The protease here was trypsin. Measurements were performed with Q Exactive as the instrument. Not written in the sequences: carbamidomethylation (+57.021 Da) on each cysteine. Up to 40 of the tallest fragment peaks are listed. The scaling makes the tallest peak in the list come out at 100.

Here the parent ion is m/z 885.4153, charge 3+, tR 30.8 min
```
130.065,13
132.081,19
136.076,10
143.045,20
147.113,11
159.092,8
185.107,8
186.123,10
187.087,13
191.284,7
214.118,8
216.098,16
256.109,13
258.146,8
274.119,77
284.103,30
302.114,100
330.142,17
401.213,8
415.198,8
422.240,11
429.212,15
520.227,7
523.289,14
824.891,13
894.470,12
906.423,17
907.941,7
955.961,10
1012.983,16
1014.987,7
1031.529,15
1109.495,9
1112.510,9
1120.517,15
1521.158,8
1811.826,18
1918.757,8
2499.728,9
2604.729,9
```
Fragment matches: {"y1": 147.11, "y3": 422.24, "y4": 523.29, "y7": 894.47, "y8": 1031.53, "y13²⁺": 824.89, "y14": 1811.83, "y14²⁺": 906.42, "y15²⁺": 955.96, "y16²⁺": 1012.98, "y18²⁺": 1120.52, "b2": 302.11, "b3": 415.20, "y2-NH3": 258.15, "b2-H2O": 284.10, "a2": 274.12, "internal NV-CO": 186.12, "internal NV": 214.12, "internal SQ": 216.10, "internal SQN": 330.14, "internal SQNV": 429.21, "immonium Y": 136.08, "immonium W": 159.09}
Proposed sequence: DWLSQNVYTCQVEHNKETFQK
Estimated confidence: very strong, 99%
Calculated mass: 2653.2231 Da; Bonds covered: 11 of 20; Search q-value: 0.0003; Neutral mass: 2653.224 Da